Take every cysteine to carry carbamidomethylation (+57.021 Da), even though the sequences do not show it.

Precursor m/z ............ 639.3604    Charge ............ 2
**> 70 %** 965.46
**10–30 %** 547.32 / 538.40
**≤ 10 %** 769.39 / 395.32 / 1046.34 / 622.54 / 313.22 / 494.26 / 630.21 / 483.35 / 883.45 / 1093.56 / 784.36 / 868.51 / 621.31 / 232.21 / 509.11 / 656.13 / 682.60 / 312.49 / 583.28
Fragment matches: 232.21 y2; 313.22 b3; 395.32 y3; 483.35 y8 2+; 494.26 y4; 538.40 y9-H2O 2+; 547.32 y9 2+; 622.54 y5; 630.21 prec-H2O 2+; 769.39 y6; 784.36 b7; 868.51 y7; 883.45 b8; 965.46 y8; 1046.34 b9; 1093.56 y9
Candidates:
1. ALQPVFQVYGR, 0.99
Chemical formula: C60H92N16O15 | Calculated monoisotopic mass: 1276.6928 Da | Share of listed intensity explained: 95% | From protein: 4-hydroxy-4-methyl-2-oxoglutarate aldolase (Os02g0761900, A0A0P0VPV1) | Protein's organism: Oryza sativa | Precursor neutral mass: 1276.706 Da | Residues whose order the peaks leave open: A1-L2, G10-R11

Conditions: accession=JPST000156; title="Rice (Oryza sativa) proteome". organism=Oryza sativa. The sample was digested using trypsin. Instrument = LTQ Orbitrap. Expect fragment mass errors of up to 0.5 m/z.